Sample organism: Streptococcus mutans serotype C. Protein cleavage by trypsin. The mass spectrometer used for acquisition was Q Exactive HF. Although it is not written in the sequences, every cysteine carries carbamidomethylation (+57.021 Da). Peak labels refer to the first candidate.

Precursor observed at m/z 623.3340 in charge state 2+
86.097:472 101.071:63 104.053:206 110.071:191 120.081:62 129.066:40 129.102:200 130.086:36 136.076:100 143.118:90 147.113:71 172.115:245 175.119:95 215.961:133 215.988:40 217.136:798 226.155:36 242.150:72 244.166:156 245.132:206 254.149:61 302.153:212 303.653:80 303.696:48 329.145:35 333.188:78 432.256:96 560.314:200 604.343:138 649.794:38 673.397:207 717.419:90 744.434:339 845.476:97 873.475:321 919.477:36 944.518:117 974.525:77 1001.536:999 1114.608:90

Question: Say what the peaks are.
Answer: immonium L/I at 86.10 | immonium Q at 101.07 | immonium M at 104.05 | internal-GA at 129.07 | y1 at 175.12 | a2 at 217.14 | internal-IQ at 242.15 | b2 at 245.13 | b3 at 302.15 | internal-GAEA at 329.15 | y3 at 333.19 | y4 at 432.26 | y5 at 560.31 | y6 at 673.40 | y7 at 744.43 | y8 at 873.48 | y9 at 944.52 | y10 at 1001.54

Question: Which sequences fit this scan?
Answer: MLGAEAIQVGTR (secure)

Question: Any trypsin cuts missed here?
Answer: Zero.